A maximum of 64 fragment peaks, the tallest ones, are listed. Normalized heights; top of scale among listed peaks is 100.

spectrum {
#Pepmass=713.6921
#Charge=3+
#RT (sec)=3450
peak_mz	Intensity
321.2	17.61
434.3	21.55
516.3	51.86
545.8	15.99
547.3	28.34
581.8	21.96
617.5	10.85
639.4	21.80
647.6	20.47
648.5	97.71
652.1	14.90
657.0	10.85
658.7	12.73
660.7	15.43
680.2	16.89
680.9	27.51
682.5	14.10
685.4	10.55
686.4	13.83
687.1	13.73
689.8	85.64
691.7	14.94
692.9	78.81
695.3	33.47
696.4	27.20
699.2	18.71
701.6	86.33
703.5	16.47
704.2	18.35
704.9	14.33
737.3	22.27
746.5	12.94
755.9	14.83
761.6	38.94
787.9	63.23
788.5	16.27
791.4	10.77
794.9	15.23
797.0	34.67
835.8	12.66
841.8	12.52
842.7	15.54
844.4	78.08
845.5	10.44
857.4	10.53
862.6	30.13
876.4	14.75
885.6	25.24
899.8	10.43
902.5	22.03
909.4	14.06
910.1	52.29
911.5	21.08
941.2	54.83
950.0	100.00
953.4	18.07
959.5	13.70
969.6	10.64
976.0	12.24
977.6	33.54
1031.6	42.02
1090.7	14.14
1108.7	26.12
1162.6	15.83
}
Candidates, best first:
* [+26.0157]-TLEDRNFEMDTLTLLSSK (80%)
Neutral mass: 2138.054 Da
Assigned peaks: 321.2 y(3); 434.3 y(4); 516.3 b(8) 2+; 547.3 y(5); 581.8 b(9) 2+; 639.4 b(10) 2+; 648.5 y(6); 689.8 b(11) 2+; 692.9 y(12) 2+; 746.5 b(12) 2+; 761.6 y(7); 797.0 b(13) 2+; 862.6 y(8); 902.5 b(7); 910.1 b(15) 2+; 950.0 y(16) 2+; 953.4 b(16) 2+; 977.6 y(9); 1031.6 b(8); 1108.7 y(10); 1162.6 b(9)

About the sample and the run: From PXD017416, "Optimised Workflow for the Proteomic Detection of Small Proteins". The biological source of the sample is Bacillus subtilis subsp. subtilis str. 168. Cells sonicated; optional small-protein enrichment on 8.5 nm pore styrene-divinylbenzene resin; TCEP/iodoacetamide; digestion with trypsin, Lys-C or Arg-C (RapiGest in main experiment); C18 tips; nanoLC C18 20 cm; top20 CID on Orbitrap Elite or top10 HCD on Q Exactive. The sample: strain: 168 trp+; material: cells (intracellular proteins); extract: Lys-C digest; method: LTQ Orbitrap Elite, CID. Digestion of the proteins employed trypsin. Peptides were fragmented with CID. MS2 resolution: low (0.5 m/z tolerance).